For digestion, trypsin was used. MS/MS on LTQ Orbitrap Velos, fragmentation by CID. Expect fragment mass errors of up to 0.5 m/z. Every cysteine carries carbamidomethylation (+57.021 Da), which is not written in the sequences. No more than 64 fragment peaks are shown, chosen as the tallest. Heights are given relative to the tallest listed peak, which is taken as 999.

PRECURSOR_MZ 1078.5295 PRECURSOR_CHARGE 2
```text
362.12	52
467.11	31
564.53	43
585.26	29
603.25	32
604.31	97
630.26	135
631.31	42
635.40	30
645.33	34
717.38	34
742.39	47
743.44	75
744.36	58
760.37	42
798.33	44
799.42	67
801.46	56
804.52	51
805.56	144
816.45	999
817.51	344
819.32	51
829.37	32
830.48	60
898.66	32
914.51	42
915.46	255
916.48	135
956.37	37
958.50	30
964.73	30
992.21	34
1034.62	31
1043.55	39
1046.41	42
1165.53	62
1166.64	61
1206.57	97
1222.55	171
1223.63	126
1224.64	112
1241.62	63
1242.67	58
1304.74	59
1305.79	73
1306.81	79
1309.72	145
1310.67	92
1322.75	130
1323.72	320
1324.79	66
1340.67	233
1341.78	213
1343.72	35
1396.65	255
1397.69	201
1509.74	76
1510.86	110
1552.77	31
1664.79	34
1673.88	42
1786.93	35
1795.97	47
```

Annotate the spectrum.
m/z 362.12: y3
m/z 467.11: b4-NH3
m/z 604.31: y5
m/z 630.26: b5-NH3
m/z 631.31: b5-NH3 M+1
m/z 742.39: b6-H2O
m/z 743.44: b6-NH3
m/z 760.37: b6
m/z 798.33: y7-H2O
m/z 799.42: y7-NH3
m/z 816.45: y7
m/z 817.51: y7 M+1
m/z 829.37: b7-H2O
m/z 830.48: b7-NH3
m/z 915.46: y8
m/z 1165.53: y10
m/z 1222.55: y11
m/z 1223.63: y11 M+1
m/z 1241.62: b11
m/z 1242.67: b11 M+1
m/z 1309.72: y12
m/z 1310.67: y12 M+1
m/z 1322.75: b12-H2O
m/z 1323.72: b12-NH3
m/z 1324.79: b12-NH3 M+1
m/z 1340.67: b12
m/z 1341.78: b12 M+1
m/z 1396.65: y13
m/z 1397.69: y13 M+1
m/z 1509.74: y14
m/z 1552.77: b14
m/z 1664.79: b15-NH3
m/z 1786.93: y16

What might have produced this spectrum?
QIQNYLSSGSYVPDEITNK
Est. probability: 99%
Next best: -

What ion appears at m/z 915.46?
m/z 915.46 is assigned as y8, that is, the last 8 residues (VPDEITNK), charge 1+.

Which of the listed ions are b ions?
b6, b11, b12 and b14.

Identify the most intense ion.
m/z 816.45, ion y7, the last 7 residues (PDEITNK), charge 1+.

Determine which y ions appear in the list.
y3, y5, y7, y8, y10, y11, y12, y13, y14 and y16.